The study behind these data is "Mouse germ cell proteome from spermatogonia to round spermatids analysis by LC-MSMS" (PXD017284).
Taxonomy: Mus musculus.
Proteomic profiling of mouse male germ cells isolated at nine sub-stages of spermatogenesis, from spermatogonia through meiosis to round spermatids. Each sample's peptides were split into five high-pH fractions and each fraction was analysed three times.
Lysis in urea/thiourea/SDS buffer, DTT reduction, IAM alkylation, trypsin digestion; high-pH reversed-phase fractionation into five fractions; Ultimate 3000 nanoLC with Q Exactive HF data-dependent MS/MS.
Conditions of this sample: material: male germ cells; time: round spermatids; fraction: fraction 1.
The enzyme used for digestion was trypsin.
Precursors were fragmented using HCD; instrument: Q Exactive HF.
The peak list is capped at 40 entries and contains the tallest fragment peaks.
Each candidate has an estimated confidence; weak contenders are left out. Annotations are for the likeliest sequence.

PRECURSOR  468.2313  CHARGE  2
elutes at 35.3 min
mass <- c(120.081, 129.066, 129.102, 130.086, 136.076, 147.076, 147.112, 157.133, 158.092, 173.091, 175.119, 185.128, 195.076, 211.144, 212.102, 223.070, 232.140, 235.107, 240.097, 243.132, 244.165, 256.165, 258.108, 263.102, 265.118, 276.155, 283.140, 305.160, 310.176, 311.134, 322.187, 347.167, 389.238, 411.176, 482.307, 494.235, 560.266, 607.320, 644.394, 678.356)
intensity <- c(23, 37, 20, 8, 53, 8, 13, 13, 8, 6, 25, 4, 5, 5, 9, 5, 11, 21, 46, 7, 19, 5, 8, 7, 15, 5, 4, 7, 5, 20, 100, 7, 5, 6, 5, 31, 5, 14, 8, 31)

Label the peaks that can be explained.
120.08 = immonium F; 157.13 = internal AL-CO; 158.09 = y_1-NH3; 175.12 = y_1; 185.13 = internal AL; 235.11 = internal DF-CO; 240.10 = b_2-H2O; 258.11 = b_2; 263.10 = internal DF; 305.16 = y_2-NH3; 311.13 = b_3-H2O; 322.19 = y_2; 494.24 = y_4; 607.32 = y_5; 678.36 = y_6

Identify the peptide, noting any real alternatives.
EQALGDFR
Probability: 0.99
Competing matches: -